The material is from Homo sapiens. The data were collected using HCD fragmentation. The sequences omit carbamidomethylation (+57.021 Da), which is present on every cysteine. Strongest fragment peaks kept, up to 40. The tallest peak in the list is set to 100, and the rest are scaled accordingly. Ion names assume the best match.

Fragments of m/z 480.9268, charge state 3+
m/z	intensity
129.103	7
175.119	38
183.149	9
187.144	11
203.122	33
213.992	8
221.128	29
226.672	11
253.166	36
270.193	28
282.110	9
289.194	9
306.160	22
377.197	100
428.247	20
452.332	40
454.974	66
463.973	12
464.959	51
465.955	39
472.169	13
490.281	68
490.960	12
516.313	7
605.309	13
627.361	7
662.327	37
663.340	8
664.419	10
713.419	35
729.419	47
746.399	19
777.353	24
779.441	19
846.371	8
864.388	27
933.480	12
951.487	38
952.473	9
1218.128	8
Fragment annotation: y3 377.197, y4 490.281, y1 175.119, b9 951.487, y6 662.327, b2-NH3 253.166, b2 270.193, y8 864.388, y7 777.353, y2 306.160, b7 779.441, y5 605.309, int. PSDGD 472.169, b9-H2O 933.480, b6 664.419, b5^2 289.194, y8-H2O 846.371
ID: LRPLPSDGDIAMR - almost certain
Mods: none; Theoretical neutral mass: 1439.7555 Da; Cleavages seen: 9 of 12; Precursor neutral mass: 1439.759 Da; Stretches of unproven order: L1-R2, P3-P5